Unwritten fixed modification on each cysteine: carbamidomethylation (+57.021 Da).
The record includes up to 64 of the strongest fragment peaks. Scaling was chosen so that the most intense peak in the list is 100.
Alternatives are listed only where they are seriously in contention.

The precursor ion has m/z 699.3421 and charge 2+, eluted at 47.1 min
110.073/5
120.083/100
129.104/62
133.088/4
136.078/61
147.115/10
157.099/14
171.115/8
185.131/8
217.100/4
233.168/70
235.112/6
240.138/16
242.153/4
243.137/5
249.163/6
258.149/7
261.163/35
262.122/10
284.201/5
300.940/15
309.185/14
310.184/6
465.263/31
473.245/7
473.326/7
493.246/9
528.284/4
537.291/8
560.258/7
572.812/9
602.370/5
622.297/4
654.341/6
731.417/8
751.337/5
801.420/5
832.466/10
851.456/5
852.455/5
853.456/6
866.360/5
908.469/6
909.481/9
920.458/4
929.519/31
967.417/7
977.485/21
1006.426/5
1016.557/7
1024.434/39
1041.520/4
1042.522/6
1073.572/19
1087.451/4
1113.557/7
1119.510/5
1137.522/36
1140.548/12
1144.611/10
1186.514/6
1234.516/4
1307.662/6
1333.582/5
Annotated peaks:
147.115,y1 +K
493.246,y4 +SGW[+15.9949]
622.297,y5 +E
751.337,y6 +E
866.360,y7 +D
967.417,y8 +T
1024.434,y9 +G
1137.522,y10 +I
261.163,b2 +FI
129.104,y1-18
1006.426,y9-18
1119.510,y10-18
560.258,y10-18(2+)
233.168,a2
284.201,int(IIG)
120.083,imm(F)
First choice: FIIGTDEESGW[+15.9949]K, 0.70
Measured neutral mass: 1396.670 Da

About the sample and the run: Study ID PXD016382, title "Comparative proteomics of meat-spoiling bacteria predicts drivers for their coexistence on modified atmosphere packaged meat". Sample conditions: material: bacterial cells; medium: meat simulation medium; time: exponential growth phase. The protease here was trypsin. The spectra come from Q Exactive HF-X, and fragmentation was by HCD.